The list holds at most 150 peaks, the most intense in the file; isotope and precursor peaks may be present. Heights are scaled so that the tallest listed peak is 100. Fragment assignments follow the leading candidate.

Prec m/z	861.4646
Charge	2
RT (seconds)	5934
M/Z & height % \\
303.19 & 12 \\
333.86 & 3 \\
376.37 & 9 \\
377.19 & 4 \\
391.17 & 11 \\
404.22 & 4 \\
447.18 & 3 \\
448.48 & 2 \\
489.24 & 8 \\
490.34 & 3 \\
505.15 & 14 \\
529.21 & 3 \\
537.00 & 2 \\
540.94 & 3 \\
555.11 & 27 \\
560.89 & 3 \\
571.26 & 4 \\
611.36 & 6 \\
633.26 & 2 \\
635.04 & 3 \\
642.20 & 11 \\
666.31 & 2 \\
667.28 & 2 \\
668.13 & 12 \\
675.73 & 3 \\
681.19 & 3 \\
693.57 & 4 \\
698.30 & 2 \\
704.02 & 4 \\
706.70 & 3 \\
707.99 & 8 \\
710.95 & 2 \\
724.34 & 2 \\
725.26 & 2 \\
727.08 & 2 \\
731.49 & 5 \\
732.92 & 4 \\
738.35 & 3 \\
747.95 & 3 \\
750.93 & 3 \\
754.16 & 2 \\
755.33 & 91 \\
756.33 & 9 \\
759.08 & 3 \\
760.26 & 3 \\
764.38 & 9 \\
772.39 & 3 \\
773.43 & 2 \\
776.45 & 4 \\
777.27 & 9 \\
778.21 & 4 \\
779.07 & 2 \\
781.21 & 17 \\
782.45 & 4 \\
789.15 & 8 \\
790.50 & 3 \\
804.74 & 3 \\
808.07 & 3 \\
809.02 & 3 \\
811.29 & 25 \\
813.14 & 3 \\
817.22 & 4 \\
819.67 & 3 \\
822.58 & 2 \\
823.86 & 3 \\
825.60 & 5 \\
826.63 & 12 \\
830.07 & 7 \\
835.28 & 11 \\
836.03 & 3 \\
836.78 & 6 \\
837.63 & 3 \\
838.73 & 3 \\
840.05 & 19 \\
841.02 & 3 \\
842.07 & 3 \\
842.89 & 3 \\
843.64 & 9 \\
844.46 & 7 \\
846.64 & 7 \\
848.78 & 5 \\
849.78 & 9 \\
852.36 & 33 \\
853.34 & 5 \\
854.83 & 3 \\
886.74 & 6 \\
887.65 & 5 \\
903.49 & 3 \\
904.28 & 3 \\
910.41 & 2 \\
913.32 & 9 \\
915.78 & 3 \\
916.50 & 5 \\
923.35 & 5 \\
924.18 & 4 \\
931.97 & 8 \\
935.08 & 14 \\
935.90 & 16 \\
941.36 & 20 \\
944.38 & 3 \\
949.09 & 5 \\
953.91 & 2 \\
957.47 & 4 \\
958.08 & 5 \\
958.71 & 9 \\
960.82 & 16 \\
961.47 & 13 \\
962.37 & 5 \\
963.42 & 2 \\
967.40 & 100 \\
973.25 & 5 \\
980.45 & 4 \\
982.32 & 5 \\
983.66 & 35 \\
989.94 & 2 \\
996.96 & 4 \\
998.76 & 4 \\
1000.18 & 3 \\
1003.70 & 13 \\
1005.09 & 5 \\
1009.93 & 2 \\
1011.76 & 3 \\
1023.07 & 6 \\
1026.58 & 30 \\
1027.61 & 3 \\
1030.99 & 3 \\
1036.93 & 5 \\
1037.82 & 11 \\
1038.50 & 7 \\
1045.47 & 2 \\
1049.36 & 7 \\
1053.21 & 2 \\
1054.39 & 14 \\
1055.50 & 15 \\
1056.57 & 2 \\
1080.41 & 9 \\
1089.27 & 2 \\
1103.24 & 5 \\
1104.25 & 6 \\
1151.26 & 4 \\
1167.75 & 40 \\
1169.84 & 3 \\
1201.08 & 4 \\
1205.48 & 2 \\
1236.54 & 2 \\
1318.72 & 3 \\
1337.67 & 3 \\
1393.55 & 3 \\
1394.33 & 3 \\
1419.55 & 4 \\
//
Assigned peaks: 303.19 = y3 +GAR, 555.11 = y5 +C(triox)T, 668.13 = y6 +L, 781.21 = y7 +L, 391.17 = y7²⁺, 967.40 = y8 +W, 1080.41 = y9 +I, 1393.55 = y12 +NQA, 571.26 = b3 +(tmt)-VNQ, 642.20 = b4 +A, 755.33 = b5 +I, 941.36 = b6 +W, 1054.39 = b7 +L, 1167.75 = b8 +L, 1419.55 = b10 +C(triox)T, 738.35 = b5-NH3, 923.35 = b6-H2O, 852.36 = precursor-H2O²⁺, 756.33 = b5 isotope
Peptide: (tmt)-VNQAIWLLC(triox)TGAR
ID confidence: probable, 90%
Mods: a TMT 6/10/11-plex tag on the N-terminus and trioxidation on C9 | Molecular formula: C72[13C]4H125N20[15N]O22S | Precursor mass error: +0.8 ppm | Share of listed intensity explained: 37% | Source protein: Small ribosomal subunit protein uS7 (Rps5, P97461) | Position in protein: 147-159 | Organism: Mus musculus | Order not shown by the fragments: N2-Q3, C9-T10, G11-R13

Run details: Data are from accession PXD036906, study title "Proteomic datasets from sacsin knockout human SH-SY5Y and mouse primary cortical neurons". Species: Mus musculus. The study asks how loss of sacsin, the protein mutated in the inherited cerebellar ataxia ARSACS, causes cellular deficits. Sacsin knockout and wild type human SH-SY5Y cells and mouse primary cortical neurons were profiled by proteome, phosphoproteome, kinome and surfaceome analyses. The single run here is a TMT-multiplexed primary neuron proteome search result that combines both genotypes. Digestion of the proteins employed trypsin. Dissociation method: CID. MS2 resolution: low (0.5 m/z tolerance).